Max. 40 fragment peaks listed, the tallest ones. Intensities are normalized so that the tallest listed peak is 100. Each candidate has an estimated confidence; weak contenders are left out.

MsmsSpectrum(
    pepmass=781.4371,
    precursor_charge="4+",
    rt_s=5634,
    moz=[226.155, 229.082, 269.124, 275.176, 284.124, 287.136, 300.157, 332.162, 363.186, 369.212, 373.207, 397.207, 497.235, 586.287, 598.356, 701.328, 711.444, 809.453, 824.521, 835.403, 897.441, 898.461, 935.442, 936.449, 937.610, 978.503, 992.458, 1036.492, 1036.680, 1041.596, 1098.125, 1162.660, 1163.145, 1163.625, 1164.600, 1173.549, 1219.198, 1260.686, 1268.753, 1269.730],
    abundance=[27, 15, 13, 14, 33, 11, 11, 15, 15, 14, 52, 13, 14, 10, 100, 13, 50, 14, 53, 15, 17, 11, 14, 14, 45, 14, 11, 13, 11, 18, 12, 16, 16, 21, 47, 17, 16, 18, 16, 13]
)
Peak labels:
y(3) +PEK	373.21
y(5) +PK	598.36
y(6) +L	711.44
y(7) +I	824.52
y(8) +L	937.61
y(9) +V	1036.68
y(11) +TM	1268.75
y(20)^2+	1163.15
b(3) +VAE	300.16
b(6) +GTQ	586.29
b(18)^2+	978.50
int. PK	226.16
int. GTQ-H2O	269.12
int. GTQ	287.14
int. TMV	332.16
First choice: VAEGTQVLELPFK[Trimethyl]GDDITMVLILPKPEK 35%
Precursor neutral mass: 3121.719 Da

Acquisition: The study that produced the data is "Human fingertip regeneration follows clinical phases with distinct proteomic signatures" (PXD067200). Derived from Homo sapiens. Conditions of this sample: material: wound fluid; clinical group: fingertip amputation wound; treatment: silicone finger cap. The proteins had been digested by trypsin. Recorded on Q Exactive HF.